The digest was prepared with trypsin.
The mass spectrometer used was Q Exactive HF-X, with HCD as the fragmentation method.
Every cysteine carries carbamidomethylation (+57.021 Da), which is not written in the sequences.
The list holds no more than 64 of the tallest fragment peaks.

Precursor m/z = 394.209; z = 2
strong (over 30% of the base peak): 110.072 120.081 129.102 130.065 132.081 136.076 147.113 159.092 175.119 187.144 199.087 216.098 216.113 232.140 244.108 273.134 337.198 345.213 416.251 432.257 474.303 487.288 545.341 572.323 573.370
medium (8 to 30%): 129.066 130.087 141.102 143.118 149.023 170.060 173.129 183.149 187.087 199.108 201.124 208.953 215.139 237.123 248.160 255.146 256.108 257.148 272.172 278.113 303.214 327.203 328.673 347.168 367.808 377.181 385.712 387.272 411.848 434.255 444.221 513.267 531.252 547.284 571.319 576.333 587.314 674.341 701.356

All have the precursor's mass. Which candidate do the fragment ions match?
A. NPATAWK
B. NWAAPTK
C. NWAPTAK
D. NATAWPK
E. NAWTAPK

B, that is, NWAAPTK.

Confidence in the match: 98%
Ions assigned:
147.11 → y1
248.16 → y2
345.21 → y3
416.25 → y4
487.29 → y5
129.10 → y1-H2O
130.09 → y1-NH3
327.20 → y3-H2O
328.67 → y6-NH3 2+
273.13 → a2
159.09 → Imm-W